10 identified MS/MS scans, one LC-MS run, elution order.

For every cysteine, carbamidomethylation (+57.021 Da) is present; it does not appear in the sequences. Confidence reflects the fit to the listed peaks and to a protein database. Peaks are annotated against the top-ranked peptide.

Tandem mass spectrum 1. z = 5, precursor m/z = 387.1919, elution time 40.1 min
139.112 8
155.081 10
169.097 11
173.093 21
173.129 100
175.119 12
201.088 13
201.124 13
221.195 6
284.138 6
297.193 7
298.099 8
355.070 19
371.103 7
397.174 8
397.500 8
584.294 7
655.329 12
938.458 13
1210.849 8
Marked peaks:
175.12  y1
584.29  y5
655.33  y6
938.46  y8
201.12  b2
284.14  y5-NH3 2+
173.13  a2
169.10  internal PA
173.09  internal AE-CO
201.09  internal AE
297.19  internal PAK
298.10  internal CH
Assignment: TVAECHPAKPWAHTNGR (good, 90%)

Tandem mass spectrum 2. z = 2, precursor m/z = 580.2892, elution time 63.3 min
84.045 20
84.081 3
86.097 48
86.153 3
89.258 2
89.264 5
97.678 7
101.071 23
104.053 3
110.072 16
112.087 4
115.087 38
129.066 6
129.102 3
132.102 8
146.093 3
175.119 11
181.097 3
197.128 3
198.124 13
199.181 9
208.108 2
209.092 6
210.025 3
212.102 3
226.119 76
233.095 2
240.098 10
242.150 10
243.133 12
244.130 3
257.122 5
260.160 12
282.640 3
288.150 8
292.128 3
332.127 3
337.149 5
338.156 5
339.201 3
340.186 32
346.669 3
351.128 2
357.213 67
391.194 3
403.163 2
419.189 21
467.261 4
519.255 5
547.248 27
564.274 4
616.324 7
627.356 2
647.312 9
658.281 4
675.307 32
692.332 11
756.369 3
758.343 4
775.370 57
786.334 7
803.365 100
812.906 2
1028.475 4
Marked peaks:
132.10  y1
260.16  y2
357.21  y3
288.15  b2
419.19  b3
547.25  b4
675.31  b5
338.16  b5 2+
803.37  b6
1028.48  b8
242.15  y2-H2O
243.13  y2-NH3
339.20  y3-H2O
340.19  y3-NH3
467.26  y4-H2O
658.28  b5-NH3
786.33  b6-NH3
391.19  a3
519.26  a4
647.31  a5
775.37  a6
198.12  internal QP-CO
226.12  internal QP
257.12  internal QQ
84.05  imm. Q-NH3
86.10  imm. L/I
101.07  imm. Q
104.05  imm. M
112.09  imm. R-NH3
Assignment: RMMQQQPQL (firm, 99%)

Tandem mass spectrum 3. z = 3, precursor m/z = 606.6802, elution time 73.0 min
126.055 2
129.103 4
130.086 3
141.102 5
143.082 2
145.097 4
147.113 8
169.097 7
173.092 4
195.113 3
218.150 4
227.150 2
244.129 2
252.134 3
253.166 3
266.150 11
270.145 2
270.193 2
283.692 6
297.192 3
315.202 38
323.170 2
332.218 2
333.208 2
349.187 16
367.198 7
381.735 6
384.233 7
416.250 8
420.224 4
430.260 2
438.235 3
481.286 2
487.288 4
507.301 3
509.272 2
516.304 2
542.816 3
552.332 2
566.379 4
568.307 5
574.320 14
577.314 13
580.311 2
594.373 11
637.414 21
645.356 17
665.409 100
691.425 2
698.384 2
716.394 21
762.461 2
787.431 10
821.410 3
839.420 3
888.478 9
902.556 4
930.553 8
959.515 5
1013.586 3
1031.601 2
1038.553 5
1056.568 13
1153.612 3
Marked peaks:
147.11  y1
218.15  y2
315.20  y3
416.25  y4
487.29  y5
574.32  y6
645.36  y7
716.39  y8
787.43  y9
888.48  y10
959.52  y11
1056.57  y12
1153.61  y13
577.31  y13 2+
270.19  b2
384.23  b3
481.29  b4
594.37  b5
665.41  b6
333.21  b6 2+
762.46  b7
381.74  b7 2+
430.26  b8 2+
930.55  b9
1031.60  b10
516.30  b10 2+
129.10  y1-H2O
130.09  y1-NH3
297.19  y3-H2O
698.38  y8-H2O
1038.55  y12-H2O
568.31  y13-H2O 2+
253.17  b2-NH3
1013.59  b10-H2O
507.30  b10-H2O 2+
542.82  b11-H2O 2+
566.38  a5
637.41  a6
902.56  a9
141.10  internal AP-CO
143.08  internal AA
145.10  internal AT-CO
169.10  internal AP
173.09  internal AT
195.11  internal PP
244.13  internal ATA
252.13  internal PAT-H2O
266.15  internal APP
270.15  internal PAT
367.20  internal PPAT
438.24  internal PPATA
509.27  internal PPATAA
Assignment: IRNPLAPPATAAASATPAK (firm, 99%)

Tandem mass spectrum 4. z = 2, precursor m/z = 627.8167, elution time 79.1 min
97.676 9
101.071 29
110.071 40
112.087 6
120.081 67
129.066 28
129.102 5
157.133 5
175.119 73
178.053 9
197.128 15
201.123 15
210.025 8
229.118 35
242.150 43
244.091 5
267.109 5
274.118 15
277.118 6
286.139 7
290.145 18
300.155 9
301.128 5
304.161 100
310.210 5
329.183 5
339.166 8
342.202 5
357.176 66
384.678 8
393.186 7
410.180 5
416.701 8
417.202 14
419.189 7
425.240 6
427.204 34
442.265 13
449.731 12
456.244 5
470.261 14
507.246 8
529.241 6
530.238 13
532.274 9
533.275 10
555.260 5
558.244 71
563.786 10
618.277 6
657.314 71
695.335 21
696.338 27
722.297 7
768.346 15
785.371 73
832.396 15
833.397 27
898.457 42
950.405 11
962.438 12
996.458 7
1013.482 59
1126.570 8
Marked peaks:
175.12  y1
290.15  y2
427.20  y3
558.24  y4
657.31  y5
785.37  y6
393.19  y6 2+
898.46  y7
449.73  y7 2+
1013.48  y8
507.25  y8 2+
1126.57  y9
563.79  y9 2+
129.07  b2
242.15  b3
357.18  b4
470.26  b5
410.18  y3-NH3
768.35  y6-NH3
384.68  y6-NH3 2+
996.46  y8-NH3
339.17  b4-H2O
101.07  a2
329.18  a4
442.27  a5
201.12  internal LD-CO
229.12  internal LD
300.16  internal ALD
342.20  internal LDL
456.24  internal DLQV
110.07  imm. H
112.09  imm. R-NH3
Assignment: GALDLQVMHDR (firm, 99%)
Likely also present: GSFEHYLDER (2+, m/z 626.78): y2 304.16, y3 419.19, y4 532.27, y5 695.34, y6 832.40

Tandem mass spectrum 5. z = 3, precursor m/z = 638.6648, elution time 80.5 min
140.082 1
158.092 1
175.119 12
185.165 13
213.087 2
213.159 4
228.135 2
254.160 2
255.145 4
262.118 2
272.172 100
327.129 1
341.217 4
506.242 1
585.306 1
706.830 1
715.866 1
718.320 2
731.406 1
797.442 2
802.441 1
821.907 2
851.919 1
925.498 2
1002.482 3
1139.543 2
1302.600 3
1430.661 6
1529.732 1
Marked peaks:
175.12  y1
272.17  y2
213.16  b2
341.22  b3
797.44  b6
925.50  b7
715.87  b11 2+
821.91  b13 2+
158.09  y1-NH3
254.16  y2-H2O
255.15  y2-NH3
185.17  a2
213.09  internal PD
228.14  internal VQ
262.12  internal FN
327.13  internal NPD
506.24  internal PFFN
718.32  internal PFFNPD
Assignment: IVQYHRQPFFNPDPR (firm, 99%)

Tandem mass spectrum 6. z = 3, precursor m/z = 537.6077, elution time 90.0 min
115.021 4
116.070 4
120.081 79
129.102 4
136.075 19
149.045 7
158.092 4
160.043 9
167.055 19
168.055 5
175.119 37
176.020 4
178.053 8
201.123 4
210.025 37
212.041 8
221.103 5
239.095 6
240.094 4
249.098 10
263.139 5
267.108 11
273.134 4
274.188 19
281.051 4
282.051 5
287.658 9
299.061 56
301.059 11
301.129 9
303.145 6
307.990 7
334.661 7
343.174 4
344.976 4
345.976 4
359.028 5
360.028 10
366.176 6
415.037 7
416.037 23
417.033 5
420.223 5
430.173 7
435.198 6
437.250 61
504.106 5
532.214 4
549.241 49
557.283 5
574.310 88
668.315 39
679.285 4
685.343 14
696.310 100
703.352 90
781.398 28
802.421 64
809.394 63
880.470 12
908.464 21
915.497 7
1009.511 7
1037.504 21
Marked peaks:
175.12  y1
274.19  y2
437.25  y3
574.31  y4
287.66  y4 2+
703.35  y5
802.42  y6
915.50  y7
435.20  b3
549.24  b4
696.31  b5
809.39  b6
908.46  b7
1037.50  b8
158.09  y1-NH3
420.22  y3-NH3
557.28  y4-NH3
685.34  y5-H2O
343.17  y5-H2O 2+
303.15  b2-NH3
532.21  b4-NH3
679.29  b5-NH3
668.32  a5
781.40  a6
880.47  a7
1009.51  a8
249.10  internal EH-H2O
263.14  internal YV
267.11  internal EH
273.13  internal HY-CO
301.13  internal HY
366.18  internal VEH
430.17  internal EHY
120.08  imm. F
136.08  imm. Y
Assignment: YRDNFLVEHYVR (firm, 99%)

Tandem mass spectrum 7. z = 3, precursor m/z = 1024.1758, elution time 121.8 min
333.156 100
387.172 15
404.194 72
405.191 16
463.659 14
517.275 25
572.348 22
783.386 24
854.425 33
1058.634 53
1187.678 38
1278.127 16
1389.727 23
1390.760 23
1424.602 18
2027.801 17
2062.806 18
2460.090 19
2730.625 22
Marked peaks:
572.35  y5
1058.63  y9
1187.68  y10
1389.73  y12
333.16  b3
404.19  b4
517.28  b5
783.39  b7
854.43  b8
387.17  b4-NH3
Assignment: NAFALEHASQFHRGDSDEPYIIGLVQR (good, 90%)

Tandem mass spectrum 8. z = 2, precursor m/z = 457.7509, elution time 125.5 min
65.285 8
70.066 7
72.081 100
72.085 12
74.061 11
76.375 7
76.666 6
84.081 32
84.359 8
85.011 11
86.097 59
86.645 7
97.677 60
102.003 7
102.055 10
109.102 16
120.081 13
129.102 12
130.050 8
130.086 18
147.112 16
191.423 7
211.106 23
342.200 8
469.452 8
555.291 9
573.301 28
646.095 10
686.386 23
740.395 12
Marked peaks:
147.11  y1
573.30  y5
686.39  y6
342.20  b3
129.10  y1-H2O
130.09  y1-NH3
555.29  y5-H2O
211.11  b2-H2O
102.06  a1
72.08  imm. V
74.06  imm. T
84.08  imm. K-NH3
86.10  imm. L/I
Assignment: EVLTSHTK (good, 90%)

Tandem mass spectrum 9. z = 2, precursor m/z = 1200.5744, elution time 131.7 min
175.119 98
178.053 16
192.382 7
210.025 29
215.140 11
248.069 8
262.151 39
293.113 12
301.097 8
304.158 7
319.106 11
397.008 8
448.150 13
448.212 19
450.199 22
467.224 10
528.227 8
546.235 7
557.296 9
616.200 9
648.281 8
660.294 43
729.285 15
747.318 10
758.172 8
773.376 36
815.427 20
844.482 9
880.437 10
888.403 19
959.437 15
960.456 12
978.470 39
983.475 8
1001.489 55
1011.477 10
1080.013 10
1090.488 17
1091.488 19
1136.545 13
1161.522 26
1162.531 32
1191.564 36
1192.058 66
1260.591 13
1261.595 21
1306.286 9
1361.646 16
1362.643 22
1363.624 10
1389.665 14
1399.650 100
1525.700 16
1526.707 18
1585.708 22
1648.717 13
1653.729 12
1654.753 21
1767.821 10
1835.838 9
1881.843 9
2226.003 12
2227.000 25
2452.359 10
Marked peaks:
175.12  y1
304.16  y2
467.22  y3
880.44  y6
1011.48  y7
1399.65  y11
1585.71  y13
978.47  y16 2+
546.24  b5
815.43  b7
1001.49  b9
1389.67  b13
2226.00  b19
450.20  y3-NH3
528.23  b5-H2O
983.48  b9-H2O
215.14  a2
1191.56  precursor-H2O 2+
1192.06  precursor-NH3 2+
293.11  internal YE
648.28  internal PGAYMQ
2227.00  b19 13C
Assignment: EISDTLRGEPGAYMQWVYER (good, 90%)

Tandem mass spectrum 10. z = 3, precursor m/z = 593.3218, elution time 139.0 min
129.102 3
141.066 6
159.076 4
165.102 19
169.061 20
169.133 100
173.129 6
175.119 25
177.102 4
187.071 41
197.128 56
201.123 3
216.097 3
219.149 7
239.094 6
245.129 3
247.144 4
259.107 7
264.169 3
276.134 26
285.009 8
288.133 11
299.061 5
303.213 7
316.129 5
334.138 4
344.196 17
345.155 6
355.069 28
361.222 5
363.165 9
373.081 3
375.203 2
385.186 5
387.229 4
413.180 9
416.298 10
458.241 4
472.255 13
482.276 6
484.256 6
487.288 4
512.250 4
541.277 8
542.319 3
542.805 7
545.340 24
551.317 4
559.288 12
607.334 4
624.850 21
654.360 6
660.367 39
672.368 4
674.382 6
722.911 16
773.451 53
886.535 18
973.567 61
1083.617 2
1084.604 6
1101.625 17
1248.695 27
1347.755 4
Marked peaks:
175.12  y1
303.21  y2
416.30  y3
545.34  y4
660.37  y5
773.45  y6
387.23  y6 2+
886.54  y7
973.57  y8
487.29  y8 2+
1101.63  y9
551.32  y9 2+
1248.70  y10
624.85  y10 2+
1347.76  y11
674.38  y11 2+
722.91  y12 2+
482.28  y12 3+
187.07  b2
334.14  b3
264.17  y4-H2O 2+
1083.62  y9-H2O
1084.60  y9-NH3
542.81  y9-NH3 2+
169.06  b2-H2O
316.13  b3-H2O
413.18  b4-H2O
512.25  b5-H2O
159.08  a2
169.13  internal PV-CO
173.13  internal SI-CO
197.13  internal PV
201.12  internal SI
216.10  internal QS
219.15  internal VF-CO
245.13  internal FP
247.14  internal VF
276.13  internal FQ
344.20  internal FPV
345.16  internal FQS-H2O
363.17  internal FQS
375.20  internal VFQ
472.26  internal PVFQ
559.29  internal PVFQS
672.37  internal PVFQSI
Assignment: EGFPVFQSILDELKR (firm, 99%)

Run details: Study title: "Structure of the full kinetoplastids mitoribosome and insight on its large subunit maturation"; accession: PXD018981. The study's record names Leishmania tarentolae and Trypanosoma cruzi cruzi. Protease: trypsin. Precursors were fragmented using HCD; instrument: Q Exactive.